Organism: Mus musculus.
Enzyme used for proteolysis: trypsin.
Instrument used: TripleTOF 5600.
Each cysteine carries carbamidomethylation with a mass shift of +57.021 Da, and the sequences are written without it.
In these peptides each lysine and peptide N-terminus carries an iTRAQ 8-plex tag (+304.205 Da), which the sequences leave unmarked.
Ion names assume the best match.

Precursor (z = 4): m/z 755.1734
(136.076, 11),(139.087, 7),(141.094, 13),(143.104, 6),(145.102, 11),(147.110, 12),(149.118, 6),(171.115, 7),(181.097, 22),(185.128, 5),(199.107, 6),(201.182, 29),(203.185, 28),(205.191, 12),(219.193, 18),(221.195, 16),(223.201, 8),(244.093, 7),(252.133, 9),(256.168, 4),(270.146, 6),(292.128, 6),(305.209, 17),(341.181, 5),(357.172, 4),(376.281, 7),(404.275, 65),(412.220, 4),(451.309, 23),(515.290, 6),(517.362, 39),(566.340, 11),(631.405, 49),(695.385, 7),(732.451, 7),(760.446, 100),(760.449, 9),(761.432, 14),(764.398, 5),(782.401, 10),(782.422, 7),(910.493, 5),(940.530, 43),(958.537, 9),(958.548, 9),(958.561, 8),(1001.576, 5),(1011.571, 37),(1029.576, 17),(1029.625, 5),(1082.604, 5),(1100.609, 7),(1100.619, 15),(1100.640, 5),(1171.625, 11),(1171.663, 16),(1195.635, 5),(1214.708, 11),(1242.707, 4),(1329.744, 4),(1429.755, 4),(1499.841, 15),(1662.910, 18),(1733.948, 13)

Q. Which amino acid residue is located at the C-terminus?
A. Lysine, symbol K.

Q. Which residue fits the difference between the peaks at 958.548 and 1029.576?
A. Between the peaks lies a gap of 71.028, matching alanine (A), for which the residue mass is 71.037.

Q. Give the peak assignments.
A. 404.275: b1, 631.405: b3, 940.530: b6-H2O, 517.362: b2, 1011.571: b7-H2O, 451.309: y1, 181.097: int(PT-H2O), 1662.910: y9, 1029.576: b7, 305.209: cleaved tag, 1171.663: b9, 1499.841: y8, 1100.619: b8, 1733.948: y10, 136.076: Imm-Y, 566.340: y2, 1214.708: y5, 760.449: b4, 252.133: int(PTA-H2O), 958.548: b6, 782.422: y4, 695.385: y3, 376.281: a1, 244.093: int(NE), 732.451: a4, 270.146: int(PTA), 199.107: int(PT), 292.128: int(AYG), 1082.604: b8-H2O, 341.181: int(PTAA), 764.398: y4-H2O, 185.128: int(AL), 1329.744: y6, 412.220: int(PTAAA)

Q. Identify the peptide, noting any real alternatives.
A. VINEPTAAALAYGLDKSEDK, 0.99

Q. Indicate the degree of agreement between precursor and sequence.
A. Compared with the calculated m/z (755.1785), the error amounts to -6.8 ppm.

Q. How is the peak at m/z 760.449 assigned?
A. The ion observed at m/z 760.449 is b4. It represents the first 4 residues (VINE), charge 1+.